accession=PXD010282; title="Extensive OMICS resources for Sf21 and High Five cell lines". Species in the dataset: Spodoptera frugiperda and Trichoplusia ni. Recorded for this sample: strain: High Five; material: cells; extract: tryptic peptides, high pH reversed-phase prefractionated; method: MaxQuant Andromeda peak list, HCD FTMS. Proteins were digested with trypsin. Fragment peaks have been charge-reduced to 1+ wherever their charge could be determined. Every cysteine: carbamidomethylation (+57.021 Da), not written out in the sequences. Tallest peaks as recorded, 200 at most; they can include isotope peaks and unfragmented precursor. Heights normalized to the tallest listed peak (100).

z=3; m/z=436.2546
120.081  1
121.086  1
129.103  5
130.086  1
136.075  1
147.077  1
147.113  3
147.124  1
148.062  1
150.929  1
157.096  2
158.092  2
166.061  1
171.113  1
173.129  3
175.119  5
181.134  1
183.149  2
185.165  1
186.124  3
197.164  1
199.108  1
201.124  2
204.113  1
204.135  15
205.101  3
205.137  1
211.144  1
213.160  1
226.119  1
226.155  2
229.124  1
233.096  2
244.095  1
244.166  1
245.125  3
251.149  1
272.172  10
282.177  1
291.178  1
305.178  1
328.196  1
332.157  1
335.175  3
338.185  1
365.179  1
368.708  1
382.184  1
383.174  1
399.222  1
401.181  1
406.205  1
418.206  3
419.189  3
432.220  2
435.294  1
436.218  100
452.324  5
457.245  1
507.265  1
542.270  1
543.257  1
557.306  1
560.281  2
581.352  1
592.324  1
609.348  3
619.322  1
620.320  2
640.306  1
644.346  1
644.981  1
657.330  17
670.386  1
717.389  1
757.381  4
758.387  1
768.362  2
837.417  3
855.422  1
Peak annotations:
  158.09 y1-NH3
  175.12 y1
  432.22 y3
  452.32 b4
  542.27 y4-H2O
  543.26 y4-NH3
  560.28 y4
  640.31 y5-NH3
  657.33 y5
  837.42 y7-H2O
  855.42 y7
ID: KLPIPTPQQER
Confidence in the match: 0.99
Modifications: none
Theoretical neutral mass: 1305.7405 Da
Precursor error: +1.1 ppm
Share of listed intensity explained: 15%
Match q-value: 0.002
From protein: Ribosome biogenesis regulatory protein (LOC113492118, A0A7E5VAD0)
Taxon: Trichoplusia ni
Measured neutral mass: 1305.742 Da
Stretches of unproven order: K1-I4, P5-T6, Q9-E10